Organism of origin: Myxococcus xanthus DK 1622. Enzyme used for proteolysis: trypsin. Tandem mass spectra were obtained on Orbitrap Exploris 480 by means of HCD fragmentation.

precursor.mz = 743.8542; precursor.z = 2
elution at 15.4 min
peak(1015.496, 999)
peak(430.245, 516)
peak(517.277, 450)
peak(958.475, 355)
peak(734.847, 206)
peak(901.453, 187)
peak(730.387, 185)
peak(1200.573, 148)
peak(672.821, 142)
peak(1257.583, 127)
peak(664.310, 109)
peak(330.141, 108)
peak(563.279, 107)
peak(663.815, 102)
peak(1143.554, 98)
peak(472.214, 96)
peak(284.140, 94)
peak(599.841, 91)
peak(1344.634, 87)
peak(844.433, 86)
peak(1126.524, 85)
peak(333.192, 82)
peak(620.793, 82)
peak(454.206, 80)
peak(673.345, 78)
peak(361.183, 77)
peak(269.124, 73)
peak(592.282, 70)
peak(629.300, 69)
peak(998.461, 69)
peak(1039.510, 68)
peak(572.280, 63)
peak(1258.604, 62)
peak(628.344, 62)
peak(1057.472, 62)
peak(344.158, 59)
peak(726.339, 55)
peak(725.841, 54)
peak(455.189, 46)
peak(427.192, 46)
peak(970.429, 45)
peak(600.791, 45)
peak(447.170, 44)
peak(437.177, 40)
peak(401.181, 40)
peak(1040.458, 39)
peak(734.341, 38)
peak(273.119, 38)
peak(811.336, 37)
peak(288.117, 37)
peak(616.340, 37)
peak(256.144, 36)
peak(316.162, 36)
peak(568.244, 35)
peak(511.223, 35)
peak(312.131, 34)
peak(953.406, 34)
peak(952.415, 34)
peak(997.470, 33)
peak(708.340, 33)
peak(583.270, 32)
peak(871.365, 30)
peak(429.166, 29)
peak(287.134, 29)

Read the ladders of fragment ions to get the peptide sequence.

With m/z 743.8542 and charge 2+, the precursor has a neutral mass of 1485.694 Da.

From a start of water plus a proton (19.018), the y ions read from the C-terminal end:
y2 333.192: +314.174 = a gap, perhaps K + W
y3 430.245: +97.053 = P
y4 517.277: +87.032 = S
y5 616.340: +99.063 = V
y ion 730.387: +114.047 = perhaps N, or G + G
y ion 844.433: +114.046 = N
y ion 901.453: +57.020 = G
y ion 958.475: +57.022 = G
y ion 1015.496: +57.021 = G
y ion 1143.554: +128.058 = Q
y ion 1200.573: +57.019 = G
y ion 1257.583: +57.010 = G
y ion 1344.634: +87.051 = S
MH+ exceeds the last y ion by 142.07, corresponding to perhaps A + A

b ladder as read from the N-terminus, with a proton (1.007) as the base:
b ion 287.134: +286.127 = unidentified residues
b ion 344.158: +57.024 = G
b ion 472.214: +128.056 = Q
b ion 871.365: +399.151 = unidentified residues
b ion 970.429: +99.064 = V
b ion 1057.472: +87.043 = S
Step from the final b ion to the whole peptide (MH+ - H2O): 411.22 = unidentified residues

That gives [142.07 Da]SGGQGGGN[114.047 Da]VSP[314.174 Da]; these steps do not settle the rest.

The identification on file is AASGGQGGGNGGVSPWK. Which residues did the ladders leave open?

- AA: calculated 142.074, observed 142.07
- GG: calculated 114.043, observed 114.047
- WK: calculated 314.174, observed 314.174
The whole peptide comes to 1485.696 Da, against 1485.694 measured.

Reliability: confident, 99%
Peak assignments: 256.144 [int. PW-CO], 269.124 [b4-H2O], 273.119 [int. ASGG], 284.140 [int. PW], 287.134 [b4], 316.162 [y2-NH3], 330.141 [int. SGGQ], 333.192 [y2], 344.158 [b5], 430.245 [y3], 454.206 [b6-H2O], 455.189 [b6-NH3], 472.214 [b6], 511.223 [b7-H2O], 517.277 [y4], 563.279 [y12-H2O^2+], 568.244 [b8-H2O], 572.280 [y12^2+], 592.282 [y13-NH3^2+], 600.791 [y13^2+], 616.340 [y5], 620.793 [y14-NH3^2+], 629.300 [y14^2+], 663.815 [y15-H2O^2+], 664.310 [y15-NH3^2+], 672.821 [y15^2+], 708.340 [y16^2+], 730.387 [y7], 734.847 [precursor-H2O^2+], 844.433 [y8], 871.365 [b12], 901.453 [y9], 952.415 [b13-H2O], 953.406 [b13-NH3], 958.475 [y10], 970.429 [b13], 998.461 [y11-NH3], 1015.496 [y11], 1057.472 [b14], 1126.524 [y12-NH3], 1143.554 [y12], 1200.573 [y13], 1257.583 [y14], 1344.634 [y15]